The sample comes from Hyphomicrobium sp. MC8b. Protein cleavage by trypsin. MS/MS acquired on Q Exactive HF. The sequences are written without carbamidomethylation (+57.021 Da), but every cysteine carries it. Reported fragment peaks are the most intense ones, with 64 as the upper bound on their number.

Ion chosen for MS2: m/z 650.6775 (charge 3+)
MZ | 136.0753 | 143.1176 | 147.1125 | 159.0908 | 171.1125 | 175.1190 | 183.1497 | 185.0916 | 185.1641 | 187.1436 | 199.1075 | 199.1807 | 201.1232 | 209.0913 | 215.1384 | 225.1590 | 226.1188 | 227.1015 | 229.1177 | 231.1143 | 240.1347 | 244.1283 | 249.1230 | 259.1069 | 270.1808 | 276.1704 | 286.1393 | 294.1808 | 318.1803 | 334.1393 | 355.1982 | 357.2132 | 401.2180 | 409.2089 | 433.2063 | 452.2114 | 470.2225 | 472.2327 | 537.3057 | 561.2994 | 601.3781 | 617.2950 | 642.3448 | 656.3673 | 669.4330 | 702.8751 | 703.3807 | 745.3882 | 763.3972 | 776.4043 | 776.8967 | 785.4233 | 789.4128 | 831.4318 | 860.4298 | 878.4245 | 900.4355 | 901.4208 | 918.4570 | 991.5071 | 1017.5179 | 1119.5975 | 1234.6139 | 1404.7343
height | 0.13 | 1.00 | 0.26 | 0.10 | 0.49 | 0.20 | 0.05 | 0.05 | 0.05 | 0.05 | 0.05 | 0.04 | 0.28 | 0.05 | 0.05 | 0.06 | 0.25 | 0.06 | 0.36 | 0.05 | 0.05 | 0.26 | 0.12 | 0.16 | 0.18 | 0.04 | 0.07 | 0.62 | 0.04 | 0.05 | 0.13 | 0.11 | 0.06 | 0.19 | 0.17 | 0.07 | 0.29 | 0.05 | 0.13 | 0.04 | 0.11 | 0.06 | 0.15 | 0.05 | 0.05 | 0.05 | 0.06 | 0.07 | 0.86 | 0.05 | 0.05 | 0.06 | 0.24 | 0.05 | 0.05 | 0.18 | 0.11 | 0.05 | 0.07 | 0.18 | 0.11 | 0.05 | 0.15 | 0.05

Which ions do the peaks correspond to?
y1 +K = 147.11, y2 +F = 294.18, y3 +D = 409.21, y4 +K = 537.31, y6 +PE = 763.40, y7 +D = 878.42, y8 +I = 991.51, y9 +K = 1119.60, y12 +GLD = 1404.73, y12^2 = 702.88, y13^2 +F = 776.40, b2 +GL = 171.11, b3 +V = 270.18, y2-H2O = 276.17, y6-H2O = 745.39, a2 = 143.12, PE-CO internal = 199.11, VE-CO internal = 201.12, PE-H2O internal = 209.09, PE internal = 227.10, VE internal = 229.12, DK internal = 244.13, GLD internal = 286.14, FGL internal = 318.18, EFG internal = 334.14, PEK internal = 355.20, LDK internal = 357.21, VEFG internal = 433.21, DPEK internal = 470.22, PEKDF internal = 617.30, y12^2 13C = 703.38

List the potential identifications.
GLVEFGLDKIDPEKDFK [0.99]

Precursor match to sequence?
With a calculated m/z of 650.6788, the error comes to -2.0 ppm.

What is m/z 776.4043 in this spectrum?
Assignment for m/z 776.4043: y13^2, i.e. the last 13 residues (FGLDKIDPEKDFK), charge 2+.

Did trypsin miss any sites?
Number missed: 2, directly after K9 and K14.

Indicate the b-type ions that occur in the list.
b2 and b3.